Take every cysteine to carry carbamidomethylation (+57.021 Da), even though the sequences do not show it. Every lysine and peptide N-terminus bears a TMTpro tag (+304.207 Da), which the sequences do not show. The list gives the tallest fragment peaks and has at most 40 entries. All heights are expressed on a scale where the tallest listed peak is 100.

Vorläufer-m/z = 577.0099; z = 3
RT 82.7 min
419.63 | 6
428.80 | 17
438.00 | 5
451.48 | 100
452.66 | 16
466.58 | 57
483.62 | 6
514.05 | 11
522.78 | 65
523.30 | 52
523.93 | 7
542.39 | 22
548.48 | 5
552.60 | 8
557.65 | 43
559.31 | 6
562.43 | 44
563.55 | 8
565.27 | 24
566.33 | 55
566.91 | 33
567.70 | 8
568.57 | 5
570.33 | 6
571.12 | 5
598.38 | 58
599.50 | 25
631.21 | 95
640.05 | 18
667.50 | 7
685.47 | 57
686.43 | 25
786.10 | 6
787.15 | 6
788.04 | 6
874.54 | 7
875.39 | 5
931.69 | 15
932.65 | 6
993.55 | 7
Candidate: SGLPSQGLSFK (0.99)
Mods: only the fixed ones
Chemical formula: C66[13C]14H131N15[15N]4O22
Calculated monoisotopic mass: 1728.0067 Da
Explained intensity: 65%
Bond coverage: 6 of 10
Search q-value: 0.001
Source protein: Disks large homolog 2 (Dlg2, Q91XM9)
Residues: 553-563
Observed mass: 1728.008 Da
Peptide ends: one end was not made by the enzyme
Residues whose order the peaks leave open: S1-L3, P4-Q6
What each peak is:
ion	m/z
b6^2+	438.00
y1	451.48
y1 M+1	452.66
b7^2+	466.58
b8-H2O^2+	514.05
b8^2+	522.78
b9-H2O^2+	557.65
b3	562.43
b3 M+1	563.55
b9^2+	566.33
y2	598.38
y2 M+1	599.50
b10^2+	640.05
y3-H2O	667.50
y3	685.47
y3 M+1	686.43
b6	874.54
b7	931.69
b7 M+1	932.65

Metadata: The analysed material came from Mus musculus. Experimental condition: material: retina; mixed conditions: nine mouse strains at 4, 12 and 18 months, both sexes, plus pooled carrier channel. The proteins were cleaved with trypsin. Acquired on Orbitrap Eclipse with CID. Fragment m/z values are accurate only to about 0.5.